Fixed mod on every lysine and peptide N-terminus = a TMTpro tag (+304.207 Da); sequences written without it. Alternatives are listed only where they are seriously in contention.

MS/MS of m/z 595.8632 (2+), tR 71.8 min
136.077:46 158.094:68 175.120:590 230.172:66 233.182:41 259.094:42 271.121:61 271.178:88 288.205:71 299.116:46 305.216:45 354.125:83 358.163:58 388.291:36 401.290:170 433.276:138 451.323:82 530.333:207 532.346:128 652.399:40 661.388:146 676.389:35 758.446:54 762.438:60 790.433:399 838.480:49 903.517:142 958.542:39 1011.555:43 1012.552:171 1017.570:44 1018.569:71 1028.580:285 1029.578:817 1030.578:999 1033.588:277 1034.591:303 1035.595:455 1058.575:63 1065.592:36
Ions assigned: y1 +R 175.120 | y2 +L 288.205 | y3 +I 401.290 | y4 +E 530.333 | y6 +VE 758.446 | b1 +Q 433.276 | b2 +V 532.346 | b3 +E 661.388 | b4 +E 790.433 | b5 +I 903.517 | y1-NH3 158.094 | y2-NH3 271.178 | a4 762.438 | internal VEE 358.163 | cleaved tag 305.216
Rank 1: QVEEILR
Certainty: very strong, 99%
Modifications: only the fixed ones
Elemental formula: C46[13C]7H92N12[15N]2O16
Calculated monoisotopic mass: 1189.6991 Da
Error: +10.7 ppm
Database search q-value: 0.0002
Organism: Mus musculus
Measured neutral mass: 1189.712 Da

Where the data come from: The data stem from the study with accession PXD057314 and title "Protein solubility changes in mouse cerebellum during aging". The sample was taken from Mus musculus. Conditions of this sample: run type: fraction series; material: cerebellum; fraction: 54. Cleavage enzyme: trypsin. Recorded with HCD fragmentation (instrument: Orbitrap Exploris 480).